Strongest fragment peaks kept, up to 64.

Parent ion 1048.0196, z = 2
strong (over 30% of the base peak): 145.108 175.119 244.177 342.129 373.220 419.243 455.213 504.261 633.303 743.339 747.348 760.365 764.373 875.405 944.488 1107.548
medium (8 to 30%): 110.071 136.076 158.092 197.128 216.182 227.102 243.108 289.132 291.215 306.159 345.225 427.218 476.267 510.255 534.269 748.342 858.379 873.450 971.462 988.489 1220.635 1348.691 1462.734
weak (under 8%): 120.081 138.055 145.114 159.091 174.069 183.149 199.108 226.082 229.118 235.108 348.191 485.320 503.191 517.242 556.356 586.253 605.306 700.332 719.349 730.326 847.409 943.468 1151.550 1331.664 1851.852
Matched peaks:
| m/z | ion |
|---|---|
| 175.119 | y1 +R |
| 306.159 | y2 +M |
| 419.243 | y3 +I |
| 534.269 | y4 +D |
| 760.365 | y6 +PE |
| 873.450 | y7 +I |
| 944.488 | y8 +A |
| 1107.548 | y9 +Y |
| 1220.635 | y10 +I |
| 1348.691 | y11 +Q |
| 1462.734 | y12 +N |
| 1851.852 | y15 +EME |
| 244.177 | b1 +[iTRAQ4plex]-V |
| 373.220 | b2 +E |
| 504.261 | b3 +M |
| 633.303 | b4 +E |
| 747.348 | b5 +N |
| 875.405 | b6 +Q |
| 988.489 | b7 +I |
| 1151.550 | b8 +Y |
| 158.092 | y1-NH3 |
| 289.132 | y2-NH3 |
| 517.242 | y4-NH3 |
| 743.339 | y6-NH3 |
| 1331.664 | y11-NH3 |
| 730.326 | b5-NH3 |
| 858.379 | b6-NH3 |
| 971.462 | b7-NH3 |
| 216.182 | a1 |
| 345.225 | a2 |
| 476.267 | a3 |
| 605.306 | a4 |
| 719.349 | a5 |
| 847.409 | a6 |
| 199.108 | internal-PE-CO |
| 227.102 | internal-PE |
| 229.118 | internal-DI |
| 235.108 | internal-YA |
| 243.108 | internal-NQ |
| 342.129 | internal-PED |
| 348.191 | internal-IYA |
| 455.213 | internal-IPED |
| 503.191 | internal-MENQ |
| 586.253 | internal-PEDIM |
| 136.076 | Imm-Y |
| 145.108 | intact tag |
Candidate: [iTRAQ4plex]-VEMENQIYAIPEDIMR - very strong
PTMs: an iTRAQ 4-plex tag on the N-terminus; Molecular formula: C88[13C]3H147N22[15N]O29S2; Theoretical neutral mass: 2094.0247 Da; Precursor error: -0.0 ppm; Share of listed intensity explained: 87%; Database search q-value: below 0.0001; Organism: Mus musculus; Measured neutral mass: 2094.025 Da

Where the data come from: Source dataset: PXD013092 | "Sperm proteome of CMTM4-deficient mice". The sample material stems from Mus musculus. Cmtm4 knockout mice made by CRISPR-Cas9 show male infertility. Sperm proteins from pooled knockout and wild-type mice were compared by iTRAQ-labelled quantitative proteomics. Conditions of this sample: material: sperm; itraq mix: Cmtm4 knockout and wild type. The digest was prepared with trypsin. The mass spectrometer was Q Exactive.